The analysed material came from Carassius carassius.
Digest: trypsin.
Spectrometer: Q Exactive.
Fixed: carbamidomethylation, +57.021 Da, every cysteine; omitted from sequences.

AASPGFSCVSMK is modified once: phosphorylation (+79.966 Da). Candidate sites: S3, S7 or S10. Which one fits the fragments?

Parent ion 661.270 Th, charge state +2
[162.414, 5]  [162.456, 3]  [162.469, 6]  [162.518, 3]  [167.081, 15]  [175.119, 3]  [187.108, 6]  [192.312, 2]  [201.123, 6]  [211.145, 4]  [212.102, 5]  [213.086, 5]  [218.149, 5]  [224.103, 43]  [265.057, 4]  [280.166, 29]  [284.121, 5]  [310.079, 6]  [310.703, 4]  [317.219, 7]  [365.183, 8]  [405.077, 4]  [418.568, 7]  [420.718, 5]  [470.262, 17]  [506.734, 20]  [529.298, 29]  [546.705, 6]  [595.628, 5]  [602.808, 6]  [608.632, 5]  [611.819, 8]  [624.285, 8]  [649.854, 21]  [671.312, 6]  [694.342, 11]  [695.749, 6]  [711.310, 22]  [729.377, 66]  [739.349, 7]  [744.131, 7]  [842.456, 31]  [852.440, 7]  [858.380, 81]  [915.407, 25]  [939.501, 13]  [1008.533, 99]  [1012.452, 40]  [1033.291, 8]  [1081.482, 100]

The modified site is S3, giving AAS[Phospho]PGFSCVSMK. Putting the modification on S3 matches y7 at 858.380, y8 at 915.407 and y9 at 1012.452; putting it on S7 does not. For y7 at 858.380, y8 at 915.407 and y9 at 1012.452, S3 gives a match and placement on S10 gives none.

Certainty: 0.99
Annotated peaks:
  1081.482 y10-H3PO4
  858.380 y7
  1012.452 y9
  915.407 y8
  711.310 y6
  506.734 y9++
  624.285 y5
  365.183 y3
  310.079 b3
  212.102 b3-H3PO4